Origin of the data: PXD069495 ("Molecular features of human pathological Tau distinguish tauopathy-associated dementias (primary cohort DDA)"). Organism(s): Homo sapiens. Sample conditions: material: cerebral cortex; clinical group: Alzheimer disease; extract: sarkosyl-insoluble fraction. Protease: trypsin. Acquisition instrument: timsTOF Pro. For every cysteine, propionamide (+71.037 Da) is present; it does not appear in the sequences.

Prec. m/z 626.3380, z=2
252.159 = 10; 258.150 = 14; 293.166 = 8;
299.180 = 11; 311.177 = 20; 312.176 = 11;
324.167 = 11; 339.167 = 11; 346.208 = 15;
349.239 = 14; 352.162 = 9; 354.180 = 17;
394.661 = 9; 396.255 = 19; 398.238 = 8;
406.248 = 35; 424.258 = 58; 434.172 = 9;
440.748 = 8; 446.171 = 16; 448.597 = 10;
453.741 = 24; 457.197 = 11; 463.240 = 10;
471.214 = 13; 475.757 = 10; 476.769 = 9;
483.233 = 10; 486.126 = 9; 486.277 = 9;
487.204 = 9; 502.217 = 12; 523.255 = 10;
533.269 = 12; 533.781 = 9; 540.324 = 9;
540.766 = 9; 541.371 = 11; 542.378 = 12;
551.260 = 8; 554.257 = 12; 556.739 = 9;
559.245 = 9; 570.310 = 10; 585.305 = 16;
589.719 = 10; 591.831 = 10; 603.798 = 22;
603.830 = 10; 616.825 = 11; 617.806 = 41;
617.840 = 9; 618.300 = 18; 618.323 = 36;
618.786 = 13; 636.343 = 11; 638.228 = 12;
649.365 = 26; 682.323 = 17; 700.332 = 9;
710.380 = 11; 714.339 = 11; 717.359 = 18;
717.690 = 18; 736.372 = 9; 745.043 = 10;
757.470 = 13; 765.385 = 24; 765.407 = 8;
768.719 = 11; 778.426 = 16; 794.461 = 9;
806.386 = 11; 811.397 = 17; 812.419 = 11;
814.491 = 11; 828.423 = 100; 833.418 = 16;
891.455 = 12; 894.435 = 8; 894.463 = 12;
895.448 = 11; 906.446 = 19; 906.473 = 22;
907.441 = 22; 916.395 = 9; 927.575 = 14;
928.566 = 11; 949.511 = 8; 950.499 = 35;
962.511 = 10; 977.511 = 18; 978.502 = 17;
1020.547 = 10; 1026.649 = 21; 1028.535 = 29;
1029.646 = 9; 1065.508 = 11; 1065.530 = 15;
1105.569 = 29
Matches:
1) QLS(-18.01)LPQQEAQK [0.55]
2) none of these [0.45]
Neutral mass: 1250.661 Da
Fragment assignments: 346.208 = y3; 828.423 = y7; 311.177 = b3; 424.258 = b4; 649.365 = b6; 906.473 = b8; 977.511 = b9; 1105.569 = b10; 258.150 = y2-NH3; 585.305 = y5-H2O; 714.339 = y6-NH3; 811.397 = y7-NH3; 293.166 = b3-H2O; 406.248 = b4-H2O; 949.511 = a9; 354.180 = internal PQQ; 554.257 = internal PQQEA; 682.323 = internal PQQEAQ